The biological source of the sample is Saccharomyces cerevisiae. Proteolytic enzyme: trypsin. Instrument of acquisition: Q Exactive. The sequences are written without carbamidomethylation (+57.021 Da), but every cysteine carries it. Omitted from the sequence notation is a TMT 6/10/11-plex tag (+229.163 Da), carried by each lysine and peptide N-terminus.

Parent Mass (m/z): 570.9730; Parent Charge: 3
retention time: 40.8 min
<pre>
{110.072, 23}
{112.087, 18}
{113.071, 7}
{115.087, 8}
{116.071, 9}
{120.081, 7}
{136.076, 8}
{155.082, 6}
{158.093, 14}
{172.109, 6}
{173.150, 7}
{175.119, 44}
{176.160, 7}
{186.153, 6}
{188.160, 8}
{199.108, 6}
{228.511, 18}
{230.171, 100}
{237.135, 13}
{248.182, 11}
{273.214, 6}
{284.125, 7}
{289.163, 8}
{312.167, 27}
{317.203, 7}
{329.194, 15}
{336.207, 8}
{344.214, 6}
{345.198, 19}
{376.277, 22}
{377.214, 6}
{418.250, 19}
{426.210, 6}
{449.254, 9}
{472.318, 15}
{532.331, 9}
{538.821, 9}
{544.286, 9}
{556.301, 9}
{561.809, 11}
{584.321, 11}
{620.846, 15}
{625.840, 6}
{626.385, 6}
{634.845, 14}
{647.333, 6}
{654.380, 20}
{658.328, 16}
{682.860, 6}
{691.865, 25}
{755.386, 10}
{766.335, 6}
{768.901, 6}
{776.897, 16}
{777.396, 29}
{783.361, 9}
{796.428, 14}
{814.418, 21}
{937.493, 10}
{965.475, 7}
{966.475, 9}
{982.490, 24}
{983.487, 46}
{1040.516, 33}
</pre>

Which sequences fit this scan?
STPRPEGVNTNPGR
Probability correct: 0.99
Other candidates: none close

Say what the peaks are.
  112.087 R-NH3 immonium
  158.093 y1-NH3
  175.119 y1
  230.171 whole tag
  284.125 internal PEG
  312.167 y3-NH3
  317.203 b1
  329.194 y3
  336.207 b4^2
  418.250 b2
  426.210 y4-NH3
  449.254 b6^2
  544.286 y5
  584.321 b9^2
  625.840 b10-H2O^2
  634.845 b10^2
  647.333 y12^2
  654.380 b4-NH3
  658.328 y6
  682.860 b11-H2O^2
  691.865 b11^2
  768.901 b13^2
  814.418 y8
  937.493 b7-NH3
  1040.516 y10

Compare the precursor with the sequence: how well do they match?
A theoretical m/z of 570.9743 puts the error at -2.3 ppm.

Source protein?
Protein ARG5,6, mitochondrial (ARG5,6, Q01217), residues 529 to 542.

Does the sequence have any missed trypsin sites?
Missed cleavages: none.